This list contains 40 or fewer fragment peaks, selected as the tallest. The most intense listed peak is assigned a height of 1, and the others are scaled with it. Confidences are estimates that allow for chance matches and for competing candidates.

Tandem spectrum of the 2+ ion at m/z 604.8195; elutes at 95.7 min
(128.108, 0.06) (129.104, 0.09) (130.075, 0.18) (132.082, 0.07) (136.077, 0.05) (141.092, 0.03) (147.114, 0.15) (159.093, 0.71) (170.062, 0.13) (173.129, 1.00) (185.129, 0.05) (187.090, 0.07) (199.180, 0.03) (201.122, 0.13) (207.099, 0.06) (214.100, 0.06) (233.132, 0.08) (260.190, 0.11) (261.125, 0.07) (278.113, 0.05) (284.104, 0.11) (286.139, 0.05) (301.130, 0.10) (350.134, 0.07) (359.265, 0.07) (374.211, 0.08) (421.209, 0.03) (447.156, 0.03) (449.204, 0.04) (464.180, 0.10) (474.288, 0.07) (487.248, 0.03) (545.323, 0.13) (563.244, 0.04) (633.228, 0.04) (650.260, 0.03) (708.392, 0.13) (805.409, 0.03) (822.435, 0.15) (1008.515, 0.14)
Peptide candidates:
1) SIWNYADVIK (confidence 99%)
Calculated mass: 1207.6237 Da | Precursor mass error: +0.6 ppm | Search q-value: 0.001
Ion assignments: 173.13: a2, 159.09: W immonium, 822.44: y7, 147.11: y1, 1008.52: y8, 708.39: y6, 201.12: b2, 545.32: y5, 464.18: internal NYAD, 301.13: internal WN, 129.10: y1-18, 474.29: y4, 359.27: y3, 350.13: internal YAD, 278.11: internal NY, 286.14: internal ADV, 136.08: Y immonium, 449.20: internal YADV, 805.41: y7-17

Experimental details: Taxon: Solanum tuberosum. Proteins were proteolysed with trypsin. The instrument used was Q Exactive.